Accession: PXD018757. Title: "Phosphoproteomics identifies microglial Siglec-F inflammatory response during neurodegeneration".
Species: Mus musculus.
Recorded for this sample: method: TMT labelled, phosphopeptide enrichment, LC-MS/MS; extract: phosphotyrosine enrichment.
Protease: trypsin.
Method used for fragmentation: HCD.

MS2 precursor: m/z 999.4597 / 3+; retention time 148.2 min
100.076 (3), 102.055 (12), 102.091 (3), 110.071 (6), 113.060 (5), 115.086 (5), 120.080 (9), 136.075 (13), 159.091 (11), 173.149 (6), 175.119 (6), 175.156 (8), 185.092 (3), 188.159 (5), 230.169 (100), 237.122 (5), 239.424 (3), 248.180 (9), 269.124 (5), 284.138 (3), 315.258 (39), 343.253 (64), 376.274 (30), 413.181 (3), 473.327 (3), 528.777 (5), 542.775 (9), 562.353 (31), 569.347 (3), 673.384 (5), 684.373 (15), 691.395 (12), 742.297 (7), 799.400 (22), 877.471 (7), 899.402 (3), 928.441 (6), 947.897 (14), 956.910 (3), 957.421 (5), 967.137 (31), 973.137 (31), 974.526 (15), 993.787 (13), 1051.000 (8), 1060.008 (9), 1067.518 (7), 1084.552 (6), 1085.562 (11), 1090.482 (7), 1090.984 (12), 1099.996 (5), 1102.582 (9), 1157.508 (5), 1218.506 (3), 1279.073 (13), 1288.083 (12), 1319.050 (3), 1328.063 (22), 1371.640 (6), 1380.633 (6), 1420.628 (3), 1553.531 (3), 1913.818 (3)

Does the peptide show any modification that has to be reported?
The answer is yes: a TMT 6/10/11-plex tag on the N-terminus, phosphorylation on Y12 and a TMT 6/10/11-plex tag on K19.

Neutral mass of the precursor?
A neutral mass of 2995.357 Da follows from (m/z − 1.00728) × 3.

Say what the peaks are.
376.274: y1 +K(+229.16) | 562.353: y2 +W | 691.395: y3 +E | 877.471: y4 +W | 974.526: y5 +P | 1102.582: y6 +Q | 956.910: y12^2 | 343.253: b1 +(+229.16)-L | 569.347: b3 +PE | 684.373: b4 +D | 799.400: b5 +D | 928.441: b6 +E | 1084.552: b7 +R | 542.775: b7^2 | 947.897: b13^2 | 673.384: y3-18 | 1085.562: y6-17 | 1090.482: y14-18^2 | 1090.984: y14-17^2 | 1319.050: y18-17^2 | 1067.518: b7-17 | 315.258: a1 | 993.787: precursor-17^3 | 284.138: internal-PW | 413.181: internal-PWE | 742.297: internal-PEDDER | 102.055: E immonium | 136.075: Y immonium | 159.091: W immonium | 230.169: tag ion | 957.421: y12^2 isotope

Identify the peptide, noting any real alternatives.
{"(+229.16)-LPEDDERPPEEY(+79.97)DQPWEWK(+229.16)": "99%"}

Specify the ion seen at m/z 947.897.
m/z: 947.897 | Ion: b13^2 | Description: the first 13 residues (LPEDDERPPEEYD), charge 2+

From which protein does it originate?
SH2 domain-containing adapter protein F (Shf, Q8CG80), residues 53 to 71.